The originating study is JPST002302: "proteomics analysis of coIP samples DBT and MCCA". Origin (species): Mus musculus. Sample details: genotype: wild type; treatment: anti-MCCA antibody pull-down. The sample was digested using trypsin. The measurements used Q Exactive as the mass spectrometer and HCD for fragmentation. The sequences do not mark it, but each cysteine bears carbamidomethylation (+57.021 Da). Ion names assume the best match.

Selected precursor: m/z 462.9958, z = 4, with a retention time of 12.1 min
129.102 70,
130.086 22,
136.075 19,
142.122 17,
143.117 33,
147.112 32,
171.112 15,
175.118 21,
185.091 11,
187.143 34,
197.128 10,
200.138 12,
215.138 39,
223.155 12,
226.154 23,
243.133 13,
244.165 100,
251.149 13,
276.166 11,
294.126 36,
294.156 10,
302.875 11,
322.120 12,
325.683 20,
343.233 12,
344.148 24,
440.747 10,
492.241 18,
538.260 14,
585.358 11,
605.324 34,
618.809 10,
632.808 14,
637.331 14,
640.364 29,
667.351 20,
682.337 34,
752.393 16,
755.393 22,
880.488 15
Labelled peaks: 147.112 y1 +K | 244.165 y2 +P | 343.233 y3 +V | 585.358 y5 +LE | 880.488 y8 +SAH | 440.747 y8^2 | 215.138 b2 +LT | 632.808 b11^2 | 129.102 y1-H2O | 130.086 y1-NH3 | 226.154 y2-H2O | 197.128 b2-H2O | 187.143 a2
ID: LTM[+15.9949]KNDHISAHLEVPK 0.90
Formula: C80H133N23O25S
Precursor mass error: -1.2 ppm
Source protein: Titin (Ttn, A2ASS6)
Position in protein: 16222-16237
Protein's organism: Mus musculus
Measured neutral mass: 1847.954 Da
Residues the ladder does not order: L1-T2, M3-I8, S9-H11, L12-E13